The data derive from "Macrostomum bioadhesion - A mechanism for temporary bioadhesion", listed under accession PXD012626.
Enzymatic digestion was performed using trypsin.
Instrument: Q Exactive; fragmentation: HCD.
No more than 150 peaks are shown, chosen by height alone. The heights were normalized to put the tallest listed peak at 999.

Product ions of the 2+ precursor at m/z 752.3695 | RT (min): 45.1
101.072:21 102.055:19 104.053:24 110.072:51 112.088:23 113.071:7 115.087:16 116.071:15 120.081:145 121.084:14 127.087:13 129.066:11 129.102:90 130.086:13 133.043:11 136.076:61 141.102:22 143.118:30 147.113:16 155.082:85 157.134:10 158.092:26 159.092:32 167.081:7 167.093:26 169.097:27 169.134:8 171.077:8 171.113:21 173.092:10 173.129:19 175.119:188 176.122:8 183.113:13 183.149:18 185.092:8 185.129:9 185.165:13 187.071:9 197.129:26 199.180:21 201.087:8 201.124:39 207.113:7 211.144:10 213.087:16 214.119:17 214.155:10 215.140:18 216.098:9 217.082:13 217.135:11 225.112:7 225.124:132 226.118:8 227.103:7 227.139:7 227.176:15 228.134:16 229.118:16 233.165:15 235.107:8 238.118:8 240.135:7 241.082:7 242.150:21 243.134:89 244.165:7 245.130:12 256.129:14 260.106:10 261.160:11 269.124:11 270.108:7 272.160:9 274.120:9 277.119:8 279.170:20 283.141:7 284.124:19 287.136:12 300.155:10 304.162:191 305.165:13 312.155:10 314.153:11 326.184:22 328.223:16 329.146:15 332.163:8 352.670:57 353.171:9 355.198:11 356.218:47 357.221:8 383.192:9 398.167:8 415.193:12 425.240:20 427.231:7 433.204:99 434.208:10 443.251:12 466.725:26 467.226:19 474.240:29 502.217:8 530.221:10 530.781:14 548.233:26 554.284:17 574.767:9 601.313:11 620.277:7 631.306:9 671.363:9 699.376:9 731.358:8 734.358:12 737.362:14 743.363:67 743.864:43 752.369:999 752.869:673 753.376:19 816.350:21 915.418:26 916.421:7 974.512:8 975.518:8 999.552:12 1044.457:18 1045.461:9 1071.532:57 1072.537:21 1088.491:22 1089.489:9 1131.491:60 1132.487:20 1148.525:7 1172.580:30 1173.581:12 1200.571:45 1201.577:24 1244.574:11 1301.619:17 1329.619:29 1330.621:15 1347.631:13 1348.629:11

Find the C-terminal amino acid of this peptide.
The residue is arginine (R).

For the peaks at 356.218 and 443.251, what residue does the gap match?
It works out to 87.033, which fits serine (S) (residue mass 87.032).

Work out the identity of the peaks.
102.055 (a1); 112.088 (imm. R-NH3); 158.092 (y1-NH3); 173.129 (internal-LS-CO); 175.119 (y1); 176.122 (y1 iso1); 183.113 (internal-LS-H2O); 199.180 (internal-LL-CO); 201.124 (internal-LS); 215.140 (a2); 217.082 (internal-SE); 225.124 (b2-H2O); 227.176 (internal-LL); 229.118 (internal-EV); 243.134 (b2); 287.136 (y2-NH3); 304.162 (y2); 305.165 (y2 iso1); 328.223 (a3); 356.218 (b3); 357.221 (b3 iso1); 415.193 (y3-H2O); 425.240 (b4-H2O); 433.204 (y3); 434.208 (y3 iso1); 443.251 (b4); 466.725 (y7 2+); 467.226 (y7 2+ iso1); 530.221 (y4-H2O); 548.233 (y4); 554.284 (b5-H2O); 574.767 (y9 2+); 631.306 (y10 2+); 671.363 (b6); 743.363 (prec-H2O 2+); 743.864 (prec-H2O 2+ iso1); 752.369 (prec 2+); 752.869 (prec 2+ iso1); 753.376 (prec 2+ iso2); 816.350 (y6-NH3); 915.418 (y7-NH3); 916.421 (y7-NH3 iso1); 1044.457 (y8-NH3); 1045.461 (y8-NH3 iso1); 1071.532 (b9); 1072.537 (b9 iso1); 1131.491 (y9-NH3); 1132.487 (y9-NH3 iso1); 1148.525 (y9); 1172.580 (a10); 1173.581 (a10 iso1); 1200.571 (b10); 1201.577 (b10 iso1); 1244.574 (y10-NH3); 1301.619 (a11); 1329.619 (b11); 1330.621 (b11 iso1)

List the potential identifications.
(ac)-SLLSEVERDEER [confident, 99%]

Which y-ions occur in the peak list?
y1, y2, y3, y4, y7, y9 and y10.